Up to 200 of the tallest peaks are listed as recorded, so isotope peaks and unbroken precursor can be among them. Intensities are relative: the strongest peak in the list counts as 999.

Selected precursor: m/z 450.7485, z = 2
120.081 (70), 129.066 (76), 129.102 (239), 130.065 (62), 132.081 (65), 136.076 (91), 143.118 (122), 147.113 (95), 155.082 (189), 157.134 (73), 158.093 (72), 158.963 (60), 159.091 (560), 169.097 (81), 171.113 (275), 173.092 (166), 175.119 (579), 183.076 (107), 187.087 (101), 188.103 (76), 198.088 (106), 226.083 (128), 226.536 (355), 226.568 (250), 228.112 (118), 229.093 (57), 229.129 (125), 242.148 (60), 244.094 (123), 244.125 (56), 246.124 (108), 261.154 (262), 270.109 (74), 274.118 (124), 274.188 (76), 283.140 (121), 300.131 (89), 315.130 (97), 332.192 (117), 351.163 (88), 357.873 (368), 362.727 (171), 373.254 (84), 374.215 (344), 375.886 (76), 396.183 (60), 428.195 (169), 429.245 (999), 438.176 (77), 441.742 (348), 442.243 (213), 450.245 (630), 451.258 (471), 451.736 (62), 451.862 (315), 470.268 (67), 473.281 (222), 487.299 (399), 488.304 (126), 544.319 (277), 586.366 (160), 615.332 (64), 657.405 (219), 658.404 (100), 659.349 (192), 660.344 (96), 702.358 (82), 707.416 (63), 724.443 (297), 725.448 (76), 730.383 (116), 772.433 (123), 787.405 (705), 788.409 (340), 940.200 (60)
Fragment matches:
m/z 158.093: y1-NH3
m/z 175.119: y1
m/z 226.083: b2-H2O
m/z 244.094: b2
m/z 274.188: y2
m/z 315.130: b3
m/z 373.254: y3
m/z 396.183: b4-H2O
m/z 441.742: parent-H2O^2
m/z 442.243: parent-H2O^2 M+1
m/z 470.268: y4-NH3
m/z 487.299: y4
m/z 488.304: y4 M+1
m/z 586.366: y5
m/z 657.405: y6
m/z 658.404: y6 M+1
m/z 772.433: y7
Call: QDAVNVVR [0.99]
Modifications: none | Theoretical neutral mass: 899.4825 Da | Protein match: TOG domain-containing protein (FOMPIDRAFT_128315, S8DZQ3) | Stretches of unproven order: none

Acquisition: Species: Fomitopsis pinicola. Proteins were proteolysed with trypsin. The instrument was Orbitrap Exploris 480.